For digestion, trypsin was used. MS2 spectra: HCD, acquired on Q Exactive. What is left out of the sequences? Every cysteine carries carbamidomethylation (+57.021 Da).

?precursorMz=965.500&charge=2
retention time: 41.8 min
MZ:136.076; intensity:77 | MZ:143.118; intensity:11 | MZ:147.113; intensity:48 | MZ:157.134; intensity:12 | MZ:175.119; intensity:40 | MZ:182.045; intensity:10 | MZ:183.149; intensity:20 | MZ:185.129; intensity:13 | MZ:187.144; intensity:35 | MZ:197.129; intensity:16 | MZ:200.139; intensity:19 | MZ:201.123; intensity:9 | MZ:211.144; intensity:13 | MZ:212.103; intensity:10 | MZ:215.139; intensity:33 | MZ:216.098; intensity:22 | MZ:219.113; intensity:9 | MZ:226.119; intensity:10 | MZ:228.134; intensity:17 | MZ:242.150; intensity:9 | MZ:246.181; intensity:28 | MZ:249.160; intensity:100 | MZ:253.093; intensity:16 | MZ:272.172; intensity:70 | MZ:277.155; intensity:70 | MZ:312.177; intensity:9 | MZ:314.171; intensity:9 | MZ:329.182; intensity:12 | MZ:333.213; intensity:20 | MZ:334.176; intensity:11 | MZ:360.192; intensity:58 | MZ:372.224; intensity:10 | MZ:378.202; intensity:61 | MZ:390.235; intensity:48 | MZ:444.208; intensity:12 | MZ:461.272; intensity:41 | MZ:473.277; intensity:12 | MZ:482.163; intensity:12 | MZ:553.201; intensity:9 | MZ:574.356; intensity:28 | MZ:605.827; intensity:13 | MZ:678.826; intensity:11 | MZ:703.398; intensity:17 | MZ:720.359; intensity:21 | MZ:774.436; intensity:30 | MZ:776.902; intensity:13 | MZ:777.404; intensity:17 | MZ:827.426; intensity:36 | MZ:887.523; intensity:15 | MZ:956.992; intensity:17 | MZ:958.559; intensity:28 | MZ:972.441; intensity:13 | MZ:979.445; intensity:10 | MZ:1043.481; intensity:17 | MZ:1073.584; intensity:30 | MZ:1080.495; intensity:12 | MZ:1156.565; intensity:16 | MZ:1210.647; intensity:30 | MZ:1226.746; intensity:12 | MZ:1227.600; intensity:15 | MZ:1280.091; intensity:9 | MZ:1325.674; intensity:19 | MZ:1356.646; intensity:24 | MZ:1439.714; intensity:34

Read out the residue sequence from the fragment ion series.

In neutral form, the 2+ precursor at m/z 965.500 has a mass of 1928.985 Da.

y series read C-terminus first; origin at water plus a proton (19.018):
y1 147.113: +128.095 = K
y2 246.181: +99.068 = V
y3 333.213: +87.032 = S
y4 390.235: +57.022 = G
y5 461.272: +71.037 = A
y6 574.356: +113.084 = L/I
y7 703.398: +129.042 = E
y8 774.436: +71.038 = A
y9 887.523: +113.087 = L/I
y10 958.559: +71.036 = A
y11 1073.584: +115.025 = D
y12 1210.647: +137.063 = H
y13 1325.674: +115.027 = D
y14 1439.714: +114.040 = N
Delta mass, final y ion to intact peptide (MH+): 490.28 = an open gap

From the N-terminus, the b series, with one proton (1.007) as its origin:
b2 277.155: +276.148 = a gap that could be L/I + Y
b3 378.202: +101.047 = T
b? 720.359: +342.157 = an open gap
b? 972.441: +252.082 = a gap that could be D + H
b? 1043.481: +71.040 = A
b? 1156.565: +113.084 = L/I
b? 1227.600: +71.035 = A
b? 1356.646: +129.046 = E

Between the cleavages of b 378.202 and y 1439.714, by the precursor mass: 113.08 = L/I

Combined: (276.148 Da)TLNDHDALAELAGSVK. These steps give only the mass of each gap. Any L could be I.

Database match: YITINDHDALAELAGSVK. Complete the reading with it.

The gap of 276.148 is YI, calculated 276.147.
Peptide mass: 1928.984 Da (calculated).

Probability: 99%
Peaks accounted for: 249.160 a2 | 136.076 imm(Y) | 277.155 b2 | 378.202 b3 | 360.192 b3-H2O | 390.235 y4 | 147.113 y1 | 461.272 y5 | 827.426 y16++ | 187.144 int IT-CO | 1439.714 y14 | 215.139 int IT | 774.436 y8 | 1073.584 y11 | 1210.647 y12 | 958.559 y10 | 574.356 y6 | 246.181 y2 | 1356.646 b12 | 216.098 int AGS | 720.359 b6 | 333.213 y3 | 200.139 int IN-CO | 1325.674 y13 | 703.398 y7 | 777.404 y15++ iso1 | 956.992 prec-NH3++ | 1043.481 b9 | 228.134 int IN | 1156.565 b10 | 197.129 int IT-H2O | 253.093 int DH | 1227.600 b11 | 887.523 y9 | 185.129 int AL | 605.827 y12++ | 972.441 b8 | 776.902 y15++ | 473.277 b4-H2O | 157.134 int AL-CO | 444.208 int TIND | 482.163 int NDHD | 329.182 int TIN | 678.826 b12++ | 372.224 y4-H2O | 242.150 int LAG | 314.171 int LAE